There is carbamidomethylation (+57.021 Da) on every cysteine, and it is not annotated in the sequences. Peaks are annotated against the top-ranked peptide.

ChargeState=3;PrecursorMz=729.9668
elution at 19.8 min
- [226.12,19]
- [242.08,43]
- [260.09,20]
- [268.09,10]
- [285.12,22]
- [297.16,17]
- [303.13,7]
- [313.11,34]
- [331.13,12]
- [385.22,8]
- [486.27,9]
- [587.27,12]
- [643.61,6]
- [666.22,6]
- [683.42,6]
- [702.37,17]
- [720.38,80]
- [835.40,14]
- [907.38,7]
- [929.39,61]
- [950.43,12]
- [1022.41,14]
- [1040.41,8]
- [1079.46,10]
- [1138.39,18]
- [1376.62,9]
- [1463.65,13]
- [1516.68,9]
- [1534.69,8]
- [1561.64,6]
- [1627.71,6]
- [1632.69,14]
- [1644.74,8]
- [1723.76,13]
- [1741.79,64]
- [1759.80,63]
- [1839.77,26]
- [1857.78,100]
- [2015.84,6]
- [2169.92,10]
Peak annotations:
ion	m/z
y3	385.22
y4	486.27
y6	720.38
y7	835.40
y8	950.43
y9	1079.46
y13	1561.64
y14	1632.69
y16	1857.78
y16 2+	929.39
y17 3+	643.61
y18	2015.84
b3	260.09
b4	331.13
y6-H2O	702.37
y12-H3PO4	1376.62
y13-H3PO4	1463.65
y14-H3PO4	1534.69
y16-H3PO4	1759.80
y16-H2O	1839.77
b3-H2O	242.08
b4-H2O	313.11
a4	303.13
internal PQ	226.12
internal APQ	297.16
internal PQASS(ph)D	666.22
Suggested sequence: GDSAPQASS(ph)DLEDDPHTHTK (70%) / GDSAPQAS(ph)SDLEDDPHTHTK (30%)
Source protein: 2-oxo-4-hydroxy-4-carboxy-5-ureidoimidazoline decarboxylase (Urad, M0RCU5); Protein positions: 191-210; Observed mass: 2186.879 Da

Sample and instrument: The sample derives from Rattus rattus. Rats received repeated oral doses of the PXR agonist pregnenolone 16alpha-carbonitrile (PCN) for 7 days, and liver was analysed by transcriptomics, proteomics, phosphoproteomics and metabolomics to understand PXR roles in non-genotoxic signalling and energy homeostasis. Homogenate supernatant, membrane and cytosolic fractions were analysed. Conditions of this sample: material: liver. Proteins were cut into peptides with trypsin. These spectra were measured on TripleTOF 5600.